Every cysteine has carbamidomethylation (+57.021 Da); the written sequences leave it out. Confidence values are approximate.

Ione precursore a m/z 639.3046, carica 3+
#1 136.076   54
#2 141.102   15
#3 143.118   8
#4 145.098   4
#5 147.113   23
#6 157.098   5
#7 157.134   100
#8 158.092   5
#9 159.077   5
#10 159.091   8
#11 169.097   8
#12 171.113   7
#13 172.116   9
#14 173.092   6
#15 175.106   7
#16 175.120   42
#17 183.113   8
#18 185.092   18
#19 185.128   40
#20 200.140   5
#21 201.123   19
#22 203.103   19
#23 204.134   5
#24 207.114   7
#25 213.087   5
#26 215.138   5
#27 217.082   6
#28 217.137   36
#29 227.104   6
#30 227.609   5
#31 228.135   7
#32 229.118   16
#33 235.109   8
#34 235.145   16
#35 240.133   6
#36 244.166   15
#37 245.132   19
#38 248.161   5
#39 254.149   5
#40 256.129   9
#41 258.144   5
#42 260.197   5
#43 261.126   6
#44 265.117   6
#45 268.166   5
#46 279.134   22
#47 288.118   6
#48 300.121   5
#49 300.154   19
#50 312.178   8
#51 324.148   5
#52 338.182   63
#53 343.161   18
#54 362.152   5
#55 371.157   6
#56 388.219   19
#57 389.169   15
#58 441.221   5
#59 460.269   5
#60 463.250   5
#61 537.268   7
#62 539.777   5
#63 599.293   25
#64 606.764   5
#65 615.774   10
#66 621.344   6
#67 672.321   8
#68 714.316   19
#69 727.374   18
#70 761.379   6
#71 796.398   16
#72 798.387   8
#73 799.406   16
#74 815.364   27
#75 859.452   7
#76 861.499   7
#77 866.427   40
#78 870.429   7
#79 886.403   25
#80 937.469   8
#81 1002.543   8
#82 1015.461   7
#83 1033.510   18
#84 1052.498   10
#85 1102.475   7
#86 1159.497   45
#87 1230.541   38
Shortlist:
1) AITTADIAGSEATDSAEHR (prob. 0.99)
Mods: none
Mass error: +0.0 ppm
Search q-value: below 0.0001
Source protein: DNA polymerase IV (dinB, Q1D9A8)
Neutral mass: 1914.892 Da
Ion assignments:
157.134	a2
1159.497	y11
175.120	y1
185.128	b2
1230.541	y12
815.364	y7
599.293	y5
886.403	y8
300.154	y5++
714.316	y6
389.169	int. TTAD
615.774	y12++
312.178	y2
672.321	y13++
1102.475	y10
1015.461	y9
288.118	int. TAD
268.166	b3-H2O
606.764	y12-H2O++
441.221	y3
158.092	y1-NH3

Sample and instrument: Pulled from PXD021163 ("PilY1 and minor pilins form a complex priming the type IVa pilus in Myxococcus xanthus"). Organism: Myxococcus xanthus DK 1622. Cells lysed in 2% SLS at 95 °C, reduced (TCEP), alkylated (iodoacetamide), acetone precipitated, trypsin digested, C18 desalted; nanoLC C18 120 min gradient on Q Exactive Plus, data-dependent MS/MS, label-free quantification (iBAQ). Experimental condition: strain: DK1622 derivative. The proteins had been digested by trypsin.